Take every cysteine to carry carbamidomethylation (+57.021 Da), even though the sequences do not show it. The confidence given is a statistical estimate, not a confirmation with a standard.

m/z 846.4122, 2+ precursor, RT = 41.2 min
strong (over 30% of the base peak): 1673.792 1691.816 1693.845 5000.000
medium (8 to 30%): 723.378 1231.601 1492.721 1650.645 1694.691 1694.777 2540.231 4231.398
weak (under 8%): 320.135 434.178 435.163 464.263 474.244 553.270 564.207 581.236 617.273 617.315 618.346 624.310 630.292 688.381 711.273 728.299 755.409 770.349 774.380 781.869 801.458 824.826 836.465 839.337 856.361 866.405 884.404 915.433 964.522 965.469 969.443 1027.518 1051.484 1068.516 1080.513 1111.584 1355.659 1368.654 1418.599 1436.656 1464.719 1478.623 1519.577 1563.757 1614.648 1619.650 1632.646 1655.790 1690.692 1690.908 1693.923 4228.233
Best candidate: QAHDEFQIVAQSYR
Confidence: near certain
Elemental formula: C74H110N22O24
Calculated monoisotopic mass: 1690.8063 Da
Precursor error: +2.1 ppm
Cleavages seen: 9 of 13
Precursor neutral mass: 1690.810 Da
Annotated peaks: 1691.82 -> precursor, 1492.72 -> y12, 723.38 -> y6, 964.52 -> y8, 624.31 -> y5, 836.47 -> y7, 839.34 -> b7-17, 1563.76 -> y13, 1111.58 -> y9, 728.30 -> b6, 969.44 -> b8, 581.24 -> b5, 434.18 -> b4-18, 711.27 -> b6-17, 1355.66 -> y11, 1068.52 -> b9, 856.36 -> b7, 1051.48 -> b9-17, 435.16 -> b4-17, 553.27 -> y4, 564.21 -> b5-17, 320.14 -> b3-17

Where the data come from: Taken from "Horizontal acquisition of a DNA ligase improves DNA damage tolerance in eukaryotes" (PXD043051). Sample origin: Adineta vaga. Experimental condition: material: whole animal soluble protein extract. Enzyme used for proteolysis: trypsin. The instrument in this experiment was timsTOF Pro.